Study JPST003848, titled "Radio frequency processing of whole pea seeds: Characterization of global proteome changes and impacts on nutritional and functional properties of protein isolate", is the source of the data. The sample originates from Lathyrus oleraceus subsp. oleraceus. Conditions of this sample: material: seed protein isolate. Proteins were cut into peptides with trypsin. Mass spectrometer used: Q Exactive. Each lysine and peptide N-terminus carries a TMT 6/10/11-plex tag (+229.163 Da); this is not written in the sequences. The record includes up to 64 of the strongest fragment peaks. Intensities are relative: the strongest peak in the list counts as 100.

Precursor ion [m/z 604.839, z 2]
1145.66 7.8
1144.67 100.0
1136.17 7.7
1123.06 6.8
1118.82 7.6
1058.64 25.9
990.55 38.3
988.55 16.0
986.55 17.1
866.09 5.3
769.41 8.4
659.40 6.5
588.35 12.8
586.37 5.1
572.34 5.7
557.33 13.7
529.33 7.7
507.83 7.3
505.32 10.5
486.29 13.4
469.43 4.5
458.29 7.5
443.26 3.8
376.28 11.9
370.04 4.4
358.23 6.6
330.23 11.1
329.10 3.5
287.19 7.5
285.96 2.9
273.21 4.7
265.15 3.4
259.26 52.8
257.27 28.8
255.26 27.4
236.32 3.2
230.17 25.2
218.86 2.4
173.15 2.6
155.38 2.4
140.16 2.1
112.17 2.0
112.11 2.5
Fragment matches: 376.28 (y1 +K) | 505.32 (y2 +E) | 287.19 (b1 +G) | 358.23 (b2 +A) | 486.29 (b3 +Q) | 557.33 (b4 +A) | 588.35 (y3-CH4SO) | 659.40 (y4-CH4SO) | 330.23 (a2) | 458.29 (a3) | 529.33 (a4) | 230.17 (whole tag)
Best match: GAQAM(+15.99)EK (confidence 99%)
PTMs: oxidation on M5 | Cleavages seen: 6 of 6 | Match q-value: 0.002 | From protein: Seed biotin-containing protein SBP65 (KIW84_057599, A0A9D4X1H4) | Residues: 211-217 | Neutral mass: 1207.663 Da | Order not shown by the fragments: none